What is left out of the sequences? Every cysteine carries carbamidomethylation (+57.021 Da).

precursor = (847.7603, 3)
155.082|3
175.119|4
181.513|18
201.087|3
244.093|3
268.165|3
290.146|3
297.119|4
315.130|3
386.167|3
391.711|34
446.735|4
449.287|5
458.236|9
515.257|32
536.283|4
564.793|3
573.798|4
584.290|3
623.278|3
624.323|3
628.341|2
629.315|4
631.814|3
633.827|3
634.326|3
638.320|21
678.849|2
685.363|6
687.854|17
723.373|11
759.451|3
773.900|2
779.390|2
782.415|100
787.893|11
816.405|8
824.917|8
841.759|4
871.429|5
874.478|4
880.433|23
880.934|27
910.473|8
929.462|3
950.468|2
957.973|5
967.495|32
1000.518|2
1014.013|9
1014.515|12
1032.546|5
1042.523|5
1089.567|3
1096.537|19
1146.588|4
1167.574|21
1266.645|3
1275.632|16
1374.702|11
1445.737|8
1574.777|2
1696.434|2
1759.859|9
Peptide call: VVLHPAAADGTGGEVAEGQPGLGPADR
Match probability: 0.99
Formula: C108H173N33O38; Theoretical neutral mass: 2540.2619 Da; Mass error: -1.1 ppm; Explained intensity: 92%; Bond coverage: 18 of 26; From protein: adenylate kinase (CHLRE_12g519950v5, A0A2K3D425); Location: 1624-1650; Taxon: Chlamydomonas reinhardtii; Measured neutral mass: 2540.259 Da; Order not fixed by the main ion series: V1-H4, P5-A8, G10-T11, P24-A25
Fragment assignments:
y8 782.415
y8++ 391.711
y5 515.257
y10 967.495
b19++ isotope 880.934
b19++ 880.433
b14++ 638.320
y12 1167.574
y11 1096.537
b15++ 687.854
b14 1275.632
b22++ isotope 1014.515
b15 1374.702
b16++ 723.373
b17++ 787.893
b19 1759.859
y4 458.236
b22++ 1014.013
b18++ 816.405
b16 1445.737
y9 910.473
y7 685.363
b11 1032.546
b23++ 1042.523
b4 449.287
b19-H2O++ 871.429
y9-H2O++ 446.735
b13 1146.588
parent-H2O+++ 841.759
b14-H2O++ 629.315
int. EGQ-H2O 297.119
y1 175.119
b9 874.478
b13++ 573.798
b12-H2O++ 536.283
y13 1266.645
b12 1089.567
y13++ isotope 634.326
int. EGQ 315.130
int. PG 155.082
y2 290.146
int. AEGQ 386.167
y12++ 584.290
int. AE 201.087
b13-H2O++ 564.793
b8 759.451
y13++ 633.827
int. PGL 268.165
int. ADG 244.093
b17 1574.777
y6 628.341
b15-H2O++ 678.849
y10-NH3 950.468

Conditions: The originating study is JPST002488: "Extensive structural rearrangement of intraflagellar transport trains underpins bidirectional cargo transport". The analysed material came from Chlamydomonas reinhardtii. Sample details: strain: CC-4422 (dhc1b-3, mt+); genotype: dhc1b-3 temperature-sensitive dynein-2 heavy chain mutant; material: cilia; treatment: 34 °C for 10 hours, in situ DSSO cross-linking; medium: Tris-acetate-phosphate (TAP); extract: DSSO cross-linked peptides, size exclusion chromatography fraction; fraction: SEC A2. Peptides were generated by digestion with trypsin. Measurements were performed with Orbitrap Eclipse as the instrument.